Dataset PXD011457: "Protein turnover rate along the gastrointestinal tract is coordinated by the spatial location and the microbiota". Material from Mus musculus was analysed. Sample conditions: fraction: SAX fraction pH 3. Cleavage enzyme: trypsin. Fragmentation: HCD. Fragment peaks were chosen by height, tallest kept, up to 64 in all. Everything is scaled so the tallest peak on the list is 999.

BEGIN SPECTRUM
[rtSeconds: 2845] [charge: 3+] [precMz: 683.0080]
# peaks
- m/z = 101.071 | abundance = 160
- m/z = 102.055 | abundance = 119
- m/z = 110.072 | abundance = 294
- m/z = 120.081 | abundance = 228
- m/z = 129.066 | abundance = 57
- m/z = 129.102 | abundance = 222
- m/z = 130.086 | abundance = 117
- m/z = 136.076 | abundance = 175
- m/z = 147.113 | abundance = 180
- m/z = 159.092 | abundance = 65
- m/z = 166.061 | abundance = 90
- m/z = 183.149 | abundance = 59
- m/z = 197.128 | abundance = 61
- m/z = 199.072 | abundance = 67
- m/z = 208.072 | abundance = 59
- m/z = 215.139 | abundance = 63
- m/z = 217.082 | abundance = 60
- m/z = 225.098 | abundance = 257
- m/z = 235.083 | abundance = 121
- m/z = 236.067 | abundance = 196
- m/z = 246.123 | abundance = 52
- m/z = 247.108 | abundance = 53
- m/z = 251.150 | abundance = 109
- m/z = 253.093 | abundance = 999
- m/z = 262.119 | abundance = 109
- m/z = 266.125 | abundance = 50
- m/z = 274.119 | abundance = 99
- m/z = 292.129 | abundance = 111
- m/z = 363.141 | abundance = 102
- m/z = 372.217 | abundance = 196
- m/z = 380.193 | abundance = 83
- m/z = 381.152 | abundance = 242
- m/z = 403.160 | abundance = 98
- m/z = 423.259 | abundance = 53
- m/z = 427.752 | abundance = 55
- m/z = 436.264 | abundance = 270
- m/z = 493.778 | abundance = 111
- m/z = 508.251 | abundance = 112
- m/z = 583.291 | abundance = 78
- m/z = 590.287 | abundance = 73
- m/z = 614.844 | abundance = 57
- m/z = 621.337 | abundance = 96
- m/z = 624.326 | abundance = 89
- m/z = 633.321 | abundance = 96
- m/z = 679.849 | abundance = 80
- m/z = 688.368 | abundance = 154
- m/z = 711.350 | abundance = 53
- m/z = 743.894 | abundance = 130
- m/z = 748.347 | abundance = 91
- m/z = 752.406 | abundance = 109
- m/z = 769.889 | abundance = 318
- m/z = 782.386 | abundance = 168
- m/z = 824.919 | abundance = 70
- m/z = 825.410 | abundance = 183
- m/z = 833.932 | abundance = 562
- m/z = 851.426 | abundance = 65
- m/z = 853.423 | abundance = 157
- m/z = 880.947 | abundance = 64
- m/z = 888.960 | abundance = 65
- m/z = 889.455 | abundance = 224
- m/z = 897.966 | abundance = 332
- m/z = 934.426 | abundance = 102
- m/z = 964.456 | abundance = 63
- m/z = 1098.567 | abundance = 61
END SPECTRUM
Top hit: DHQYQFLEDAVRNQRK (prob. 0.99)
Modified residues: none
Precursor mass error: -0.5 ppm
Bonds covered: 7 of 15
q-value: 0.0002
Protein match: Transcription intermediary factor 1-beta (Trim28, Q62318)
Protein positions: 240-255
Taxon: Mus musculus
Measured neutral mass: 2046.002 Da
Annotation:
immonium Q: 101.071
immonium E: 102.055
immonium H: 110.072
immonium F: 120.081
y1-H2O: 129.102
y1-NH3: 130.086
immonium Y: 136.076
y1: 147.113
a2: 225.098
b2-H2O: 235.083
b2: 253.093
int. HQ: 266.125
int. QY: 292.129
b3-H2O: 363.141
b3: 381.152
y7-NH3(2+): 427.752
y7(2+): 436.264
y8(2+): 493.778
y10(2+): 614.844
y12-NH3(2+): 743.894
y12(2+): 752.406
y13(2+): 833.932
y14-H2O(2+): 888.960
y14-NH3(2+): 889.455
y14(2+): 897.966
y9-NH3: 1098.567